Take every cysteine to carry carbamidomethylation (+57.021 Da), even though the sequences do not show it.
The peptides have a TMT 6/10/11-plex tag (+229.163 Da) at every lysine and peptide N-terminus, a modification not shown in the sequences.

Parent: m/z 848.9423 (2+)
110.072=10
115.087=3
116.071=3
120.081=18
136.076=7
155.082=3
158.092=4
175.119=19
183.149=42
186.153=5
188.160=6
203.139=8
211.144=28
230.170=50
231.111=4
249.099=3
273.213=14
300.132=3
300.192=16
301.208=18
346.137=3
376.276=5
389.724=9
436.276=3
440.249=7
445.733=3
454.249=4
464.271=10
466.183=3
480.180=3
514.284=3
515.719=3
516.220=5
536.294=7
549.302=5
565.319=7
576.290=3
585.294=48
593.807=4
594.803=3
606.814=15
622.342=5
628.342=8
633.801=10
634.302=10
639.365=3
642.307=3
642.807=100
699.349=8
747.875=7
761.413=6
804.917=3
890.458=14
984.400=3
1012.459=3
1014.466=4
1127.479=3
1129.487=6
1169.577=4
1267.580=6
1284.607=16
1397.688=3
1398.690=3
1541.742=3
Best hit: AYTGREFDDLPLA, 99%
Molecular formula: C74[13C]4H118N17[15N]O24 | Intensity explained: 73% | Bonds covered: 9 of 12 | Protein's organism: Mus musculus | Observed mass: 1695.870 Da | Termini: one end was not made by the enzyme | Order not shown by the fragments: R5-E6, F7-D8, L12-A13
Peak labels: 203.139: y2 | 300.192: y3 | 301.208: b1 | 464.271: b2 | 565.319: b3 | 622.342: b4 | 454.249: b6^2+ | 1169.577: b8 | 585.294: b8^2+ | 1284.607: b9 | 642.807: b9^2+ | 1397.688: b10 | 699.349: b10^2+ | 747.875: b11^2+ | 761.413: b5-17 | 890.458: b6-17 | 445.733: b6-17^2+ | 576.290: b8-18^2+ | 1267.580: b9-17 | 633.801: b9-18^2+ | 273.213: a1 | 436.276: a2 | 183.149: LP-28 internal | 211.144: LP internal | 120.081: immonium F | 136.076: immonium Y | 230.170: intact tag | 634.302: b9-18^2+ iso1 | 1398.690: b10 iso1

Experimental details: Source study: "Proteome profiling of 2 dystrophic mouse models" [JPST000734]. Sample species: Mus musculus. Sample details: strain: C57BL/6 background; material: tibialis anterior muscle; health: mixed: healthy and Duchenne muscular dystrophy models; time: 16 weeks of age; multiplexed genotypes: wild type, mdx, mdx52 (3 mice each); fraction: IEF fraction 21. For digestion, trypsin was used. Note that the data were acquired on Q Exactive with HCD fragmentation.